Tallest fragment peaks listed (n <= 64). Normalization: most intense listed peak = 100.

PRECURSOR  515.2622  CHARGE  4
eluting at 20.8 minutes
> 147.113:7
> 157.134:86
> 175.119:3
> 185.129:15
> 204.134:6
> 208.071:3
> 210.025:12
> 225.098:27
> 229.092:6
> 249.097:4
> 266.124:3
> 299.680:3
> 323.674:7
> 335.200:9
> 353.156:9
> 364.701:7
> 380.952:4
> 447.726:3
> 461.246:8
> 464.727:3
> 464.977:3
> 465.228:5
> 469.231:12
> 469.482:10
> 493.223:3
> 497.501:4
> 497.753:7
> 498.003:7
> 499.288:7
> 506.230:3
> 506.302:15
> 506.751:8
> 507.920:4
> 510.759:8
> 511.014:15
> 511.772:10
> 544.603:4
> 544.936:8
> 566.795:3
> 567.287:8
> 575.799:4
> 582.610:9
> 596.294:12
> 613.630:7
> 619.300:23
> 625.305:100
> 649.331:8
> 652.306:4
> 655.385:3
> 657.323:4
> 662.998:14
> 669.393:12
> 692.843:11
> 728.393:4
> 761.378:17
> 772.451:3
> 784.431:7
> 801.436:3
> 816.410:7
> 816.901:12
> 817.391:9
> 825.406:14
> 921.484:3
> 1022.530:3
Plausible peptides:
  AISHQHSFQTHERPPTGK (99%)
Chemical formula: C89H136N30O27
Calculated mass: 2057.0191 Da
Matched intensity: 72%
Backbone bonds with an ion: 15 of 17
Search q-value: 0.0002
Source protein: Zinc finger protein 823 (ZNF823, P16415)
Precursor neutral mass: 2057.020 Da
Order not fixed by the main ion series: P14-T16
Ion assignments:
y(1) 147.113
a(2) 157.134
b(2) 185.129
y(2) 204.134
internal-SH 225.098
internal-HQ 266.124
internal-SHQ 353.156
y(8)^2 461.246
y(16)^4 469.231
y(16)^4 M+1 469.482
y(17)^4 497.501
y(17)^4 M+1 497.753
y(17)^4 M+2 498.003
y(5) 499.288
y(13)^3 507.920
precursor-18^4 510.759
precursor-18^4 M+1 511.014
y(9)^2 511.772
y(10)-18^2 566.795
y(10)-17^2 567.287
y(10)^2 575.799
y(15)^3 596.294
y(16)^3 625.305
y(11)^2 649.331
y(6) 655.385
y(17)^3 662.998
y(12)^2 692.843
b(7) 761.378
y(7) 784.431
y(14)-18^2 816.410
y(14)-17^2 816.901
y(14)^2 825.406
y(8) 921.484
y(9) 1022.530

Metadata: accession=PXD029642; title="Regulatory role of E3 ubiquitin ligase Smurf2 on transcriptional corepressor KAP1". The sample under study is from Homo sapiens. Sample conditions: strain: HEK293T; material: cells; genotype: FLAG-KAP1 overexpression. Protein cleavage by trypsin. Mass spectrometer: Q Exactive. Fragmentation method: HCD.